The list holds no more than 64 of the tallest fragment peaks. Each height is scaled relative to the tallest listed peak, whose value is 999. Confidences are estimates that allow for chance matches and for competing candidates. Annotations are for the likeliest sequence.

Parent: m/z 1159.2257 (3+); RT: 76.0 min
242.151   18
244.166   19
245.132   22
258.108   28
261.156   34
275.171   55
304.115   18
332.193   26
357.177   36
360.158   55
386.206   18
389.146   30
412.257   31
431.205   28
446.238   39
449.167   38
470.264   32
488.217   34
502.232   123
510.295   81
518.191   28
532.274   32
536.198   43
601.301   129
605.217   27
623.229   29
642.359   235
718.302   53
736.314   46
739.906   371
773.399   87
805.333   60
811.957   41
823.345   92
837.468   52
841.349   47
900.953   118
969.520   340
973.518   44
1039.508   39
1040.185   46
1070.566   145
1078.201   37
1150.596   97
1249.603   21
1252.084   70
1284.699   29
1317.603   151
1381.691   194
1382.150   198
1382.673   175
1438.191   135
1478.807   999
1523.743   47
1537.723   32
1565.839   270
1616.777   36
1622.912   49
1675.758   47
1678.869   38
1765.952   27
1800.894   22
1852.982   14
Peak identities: y3 +AGK at 275.171, y5 +EQ at 532.274, y15 at 1800.894, y15(2+) at 900.953, y22(2+) at 1252.084, y23(2+) +M at 1317.603, y25(2+) +IK at 1438.191, y28(3+) +AAV at 1039.508, b2 +ML at 245.132, b3 +D at 360.158, b5 +AA at 502.232, b6 +V at 601.301, b9 +IKM at 973.518, b16 at 1675.758, b21(2+) at 1150.596, y4-NH3 at 386.206, int. AAV at 242.151, int. DAA at 258.108, int. DAAV at 357.177
Peptide call: MLDAAVIKMEGGTENDLRILEQEEEEEQAGK (good)
Mods: none | Molecular formula: C144H239N39O56S2 | Calculated mass: 3474.6494 Da | Error: +1.7 ppm | Matched intensity: 22% | Bond coverage: 10 of 30 | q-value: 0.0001 | Measured neutral mass: 3474.655 Da
Likely co-fragmented peptide: ESSYSSLSPPTLTPVMPVNAGGK [z=2] - y3 at 261.156, b3 at 304.115, y4 at 332.193, y5 at 446.238, y7 at 642.359, y8 at 773.399, y10 at 969.520, y11 at 1070.566, b12 at 1249.603, y13 at 1284.699, y15 at 1478.807, y16 at 1565.839, y18 at 1765.952, y19 at 1852.982

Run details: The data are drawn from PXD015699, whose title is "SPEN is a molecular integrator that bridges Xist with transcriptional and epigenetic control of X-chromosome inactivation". Source species: Mus musculus. Conditions of this sample: material: nuclear extract; extract: GFP-trap immunoprecipitate. Peptides were produced with trypsin as the protease. Fragmentation was carried out by HCD, with Q Exactive HF-X as the instrument.